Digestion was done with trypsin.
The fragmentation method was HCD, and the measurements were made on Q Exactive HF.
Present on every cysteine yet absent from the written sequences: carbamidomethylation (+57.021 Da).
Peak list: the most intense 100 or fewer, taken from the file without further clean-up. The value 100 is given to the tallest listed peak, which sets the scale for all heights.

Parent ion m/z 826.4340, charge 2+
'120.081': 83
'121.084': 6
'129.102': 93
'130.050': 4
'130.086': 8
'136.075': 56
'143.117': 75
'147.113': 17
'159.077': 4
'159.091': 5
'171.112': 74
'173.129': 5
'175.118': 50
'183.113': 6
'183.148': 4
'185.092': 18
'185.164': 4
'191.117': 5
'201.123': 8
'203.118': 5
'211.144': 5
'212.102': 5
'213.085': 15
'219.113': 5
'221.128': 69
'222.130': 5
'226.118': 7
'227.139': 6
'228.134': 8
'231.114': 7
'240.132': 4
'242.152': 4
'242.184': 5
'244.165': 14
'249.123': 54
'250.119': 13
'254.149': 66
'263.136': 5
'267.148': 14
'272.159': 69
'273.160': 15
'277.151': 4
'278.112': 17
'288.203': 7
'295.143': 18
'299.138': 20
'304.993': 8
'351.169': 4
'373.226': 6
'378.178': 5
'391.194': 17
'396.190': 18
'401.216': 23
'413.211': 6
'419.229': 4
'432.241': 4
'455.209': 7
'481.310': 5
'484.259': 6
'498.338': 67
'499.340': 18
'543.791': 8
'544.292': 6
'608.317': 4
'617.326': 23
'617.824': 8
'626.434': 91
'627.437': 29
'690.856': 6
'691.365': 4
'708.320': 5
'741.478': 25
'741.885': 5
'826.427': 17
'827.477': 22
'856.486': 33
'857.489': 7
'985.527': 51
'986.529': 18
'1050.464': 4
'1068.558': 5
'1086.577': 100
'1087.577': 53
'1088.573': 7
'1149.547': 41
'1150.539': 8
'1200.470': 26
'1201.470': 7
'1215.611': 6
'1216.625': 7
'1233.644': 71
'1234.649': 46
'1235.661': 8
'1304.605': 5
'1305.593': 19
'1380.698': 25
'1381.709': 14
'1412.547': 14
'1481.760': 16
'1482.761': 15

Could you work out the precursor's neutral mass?
1650.853 Da, where the mass equals 2 times (m/z − 1.00728).

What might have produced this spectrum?
AVTFFTEDDKPLLR
P(correct): 99%

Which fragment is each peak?
120.081 F immonium, 121.084 F immonium isotope, 143.117 a(2), 171.112 b(2), 173.129 VT-CO internal, 175.118 y(1), 183.113 VT-H2O internal, 183.148 PL-CO internal, 201.123 VT internal, 211.144 PL internal, 221.128 TF-CO internal, 222.130 TF-CO internal isotope, 231.114 TF-H2O internal, 244.165 a(3), 249.123 TF internal, 254.149 b(3)-H2O, 267.148 FF-CO internal, 272.159 b(3), 273.160 b(3) isotope, 288.203 y(2), 295.143 FF internal, 378.178 TFF-H2O internal, 396.190 TFF internal, 401.216 b(4)-H2O, 419.229 b(4), 481.310 y(4)-NH3, 484.259 y(8)-H2O++, 498.338 y(4), 499.340 y(4) isotope, 543.791 y(9)++, 544.292 y(9)++ isotope, 608.317 y(10)-H2O++, 617.326 y(10)++, 617.824 y(10)++ isotope, 626.434 y(5), 627.437 y(5) isotope, 690.856 y(11)++, 856.486 y(7), 857.489 y(7) isotope, 985.527 y(8), 986.529 y(8) isotope, 1068.558 y(9)-H2O, 1086.577 y(9), 1087.577 y(9) isotope, 1088.573 y(9) 2nd isotope, 1216.625 y(10)-NH3, 1233.644 y(10), 1234.649 y(10) isotope, 1235.661 y(10) 2nd isotope, 1481.760 y(12), 1482.761 y(12) isotope

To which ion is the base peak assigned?
The identity of the m/z 1086.577 peak is y(9): the last 9 residues (TEDDKPLLR), charge 1+.

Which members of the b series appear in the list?
b2, b3 and b4.

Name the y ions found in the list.
y1, y2, y4, y5, y7, y8, y9, y10, y11 and y12.